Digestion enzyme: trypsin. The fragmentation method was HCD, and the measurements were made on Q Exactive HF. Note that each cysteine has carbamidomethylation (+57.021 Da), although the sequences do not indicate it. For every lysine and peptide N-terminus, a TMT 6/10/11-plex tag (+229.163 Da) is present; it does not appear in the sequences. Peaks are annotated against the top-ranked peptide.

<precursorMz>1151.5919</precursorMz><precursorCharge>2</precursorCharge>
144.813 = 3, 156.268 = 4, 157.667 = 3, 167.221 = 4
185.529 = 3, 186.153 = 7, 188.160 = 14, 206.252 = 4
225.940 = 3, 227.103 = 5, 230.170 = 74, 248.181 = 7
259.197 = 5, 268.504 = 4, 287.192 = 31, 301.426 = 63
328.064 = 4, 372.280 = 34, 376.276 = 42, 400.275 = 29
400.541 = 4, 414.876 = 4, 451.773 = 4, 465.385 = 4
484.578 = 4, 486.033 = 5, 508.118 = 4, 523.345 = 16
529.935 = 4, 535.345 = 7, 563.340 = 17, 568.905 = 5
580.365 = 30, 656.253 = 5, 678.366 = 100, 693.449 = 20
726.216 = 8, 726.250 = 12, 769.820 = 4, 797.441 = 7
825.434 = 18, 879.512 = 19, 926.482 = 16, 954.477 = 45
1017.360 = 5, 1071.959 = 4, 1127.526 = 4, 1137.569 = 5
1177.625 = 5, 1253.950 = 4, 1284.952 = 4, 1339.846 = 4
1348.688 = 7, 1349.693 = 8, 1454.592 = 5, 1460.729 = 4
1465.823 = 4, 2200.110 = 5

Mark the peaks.
y1 +K 376.276; y2 +F 523.345; y3 +G 580.365; y4 +L 693.449; y6 +GE 879.512; y10 1348.688; b1 +G 287.192; b2 +L 400.275; b3 +Y 563.340; b4 +D 678.366; b5 +F 825.434; b6 +E 954.477; a1 259.197; a2 372.280; a3 535.345; a5 797.441; a6 926.482; int. EP 227.103; int. PENEGE 656.253; tag ion 230.170; y10+i 1349.693

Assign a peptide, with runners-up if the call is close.
GLYDFEPENEGELGFK [very high]